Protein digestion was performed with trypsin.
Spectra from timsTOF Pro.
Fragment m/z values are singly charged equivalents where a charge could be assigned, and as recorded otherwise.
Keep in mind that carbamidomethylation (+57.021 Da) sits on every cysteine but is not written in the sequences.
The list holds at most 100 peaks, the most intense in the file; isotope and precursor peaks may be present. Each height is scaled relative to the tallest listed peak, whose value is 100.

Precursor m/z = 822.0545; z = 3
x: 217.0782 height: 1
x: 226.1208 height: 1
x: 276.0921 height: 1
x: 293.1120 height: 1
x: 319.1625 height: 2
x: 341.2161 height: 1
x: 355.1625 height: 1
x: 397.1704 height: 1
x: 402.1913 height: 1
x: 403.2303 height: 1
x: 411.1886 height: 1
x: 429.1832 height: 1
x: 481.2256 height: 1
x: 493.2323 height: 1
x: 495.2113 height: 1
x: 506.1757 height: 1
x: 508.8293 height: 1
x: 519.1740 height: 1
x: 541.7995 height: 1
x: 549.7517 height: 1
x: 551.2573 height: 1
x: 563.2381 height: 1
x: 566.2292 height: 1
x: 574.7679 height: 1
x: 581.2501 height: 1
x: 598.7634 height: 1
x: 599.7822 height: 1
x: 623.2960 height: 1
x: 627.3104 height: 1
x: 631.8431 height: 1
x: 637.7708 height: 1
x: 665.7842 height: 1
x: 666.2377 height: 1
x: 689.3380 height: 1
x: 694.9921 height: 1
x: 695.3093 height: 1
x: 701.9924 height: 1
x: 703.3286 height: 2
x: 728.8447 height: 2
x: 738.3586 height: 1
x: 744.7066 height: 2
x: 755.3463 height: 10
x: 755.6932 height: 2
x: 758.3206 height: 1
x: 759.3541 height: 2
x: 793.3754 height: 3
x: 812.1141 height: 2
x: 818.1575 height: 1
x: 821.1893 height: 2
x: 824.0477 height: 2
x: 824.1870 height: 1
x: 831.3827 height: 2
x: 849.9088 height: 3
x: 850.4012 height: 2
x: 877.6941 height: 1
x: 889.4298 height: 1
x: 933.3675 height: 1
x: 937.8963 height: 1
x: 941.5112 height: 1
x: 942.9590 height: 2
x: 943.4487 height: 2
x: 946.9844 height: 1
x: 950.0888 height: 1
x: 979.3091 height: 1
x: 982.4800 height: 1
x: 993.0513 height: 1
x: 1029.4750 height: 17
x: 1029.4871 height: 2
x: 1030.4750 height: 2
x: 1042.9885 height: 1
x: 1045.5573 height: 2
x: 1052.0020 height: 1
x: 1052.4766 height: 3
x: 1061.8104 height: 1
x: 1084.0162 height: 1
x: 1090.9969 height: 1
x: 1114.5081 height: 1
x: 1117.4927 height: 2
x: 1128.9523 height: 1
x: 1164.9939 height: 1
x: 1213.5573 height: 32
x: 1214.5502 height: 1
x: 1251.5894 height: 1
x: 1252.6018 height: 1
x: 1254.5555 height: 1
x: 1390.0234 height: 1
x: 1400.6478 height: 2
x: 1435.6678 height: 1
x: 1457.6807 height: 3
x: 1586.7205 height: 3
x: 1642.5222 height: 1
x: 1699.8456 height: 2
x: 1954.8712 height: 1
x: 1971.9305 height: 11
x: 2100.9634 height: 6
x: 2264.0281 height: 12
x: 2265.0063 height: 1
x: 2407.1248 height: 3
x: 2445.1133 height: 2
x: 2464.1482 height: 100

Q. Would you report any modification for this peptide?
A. No modifications to list.

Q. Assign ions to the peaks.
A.
| m/z | ion |
|---|---|
| 689.3380 | y5 |
| 402.1913 | y6^2+ |
| 1029.4750 | y8 |
| 1213.5573 | y10 |
| 728.8447 | y12^2+ |
| 793.3754 | y13^2+ |
| 849.9088 | y14^2+ |
| 942.9590 | y15^2+ |
| 1971.9305 | y16 |
| 2100.9634 | y17 |
| 2264.0281 | y18 |
| 755.3463 | y18^3+ |
| 493.2323 | b4 |
| 1251.5894 | b10 |
| 1435.6678 | b12 |
| 831.3827 | b14^2+ |
| 549.7517 | y9-H2O^2+ |
| 598.7634 | y10-NH3^2+ |
| 1954.8712 | y16-NH3 |
| 943.4487 | b16-H2O^2+ |
| 2464.1482 | parent |
| 397.1704 | internal DPSP |
| 411.1886 | internal PSPE |
| 1030.4750 | y8 iso1 |
| 1214.5502 | y10 iso1 |
| 1252.6018 | b10 iso1 |

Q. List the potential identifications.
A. SLYESWLEKDPSPENKECPR
Confidence: 0.99